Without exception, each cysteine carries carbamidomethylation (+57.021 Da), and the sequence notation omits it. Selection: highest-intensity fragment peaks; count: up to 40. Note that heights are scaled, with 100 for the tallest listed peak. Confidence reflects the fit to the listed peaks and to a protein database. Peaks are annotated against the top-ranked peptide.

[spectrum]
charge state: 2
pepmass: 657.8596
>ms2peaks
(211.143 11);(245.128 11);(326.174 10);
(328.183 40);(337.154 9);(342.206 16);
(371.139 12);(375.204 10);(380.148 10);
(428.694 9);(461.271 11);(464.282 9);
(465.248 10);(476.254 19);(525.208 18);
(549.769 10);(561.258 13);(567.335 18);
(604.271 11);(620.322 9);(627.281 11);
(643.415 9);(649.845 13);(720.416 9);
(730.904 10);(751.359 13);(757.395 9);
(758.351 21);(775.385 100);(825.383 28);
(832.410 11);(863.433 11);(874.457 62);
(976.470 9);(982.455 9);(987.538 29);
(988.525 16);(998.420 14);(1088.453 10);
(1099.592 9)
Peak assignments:
ion	m/z
y7	775.385
y8	874.457
y9	987.538
b3	328.183
y7-17	758.351
Best hit: VDILVNNAAVMR - 90%
PTMs: none
Formula: C56H99N17O17S
Calculated monoisotopic mass: 1313.7126 Da
Precursor mass error: -6.0 ppm
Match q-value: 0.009
Order not fixed by the main ion series: V1-I3, N6-R12

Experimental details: Species: Mus musculus. Sample details: material: sperm from caudal epididymis; time: 8 weeks old; multiplexed genotypes: Tmem232 knockout and wild type. Digestion enzyme: trypsin. MS instrument: timsTOF Pro. Fragment peaks have been charge-reduced to 1+ wherever their charge could be determined.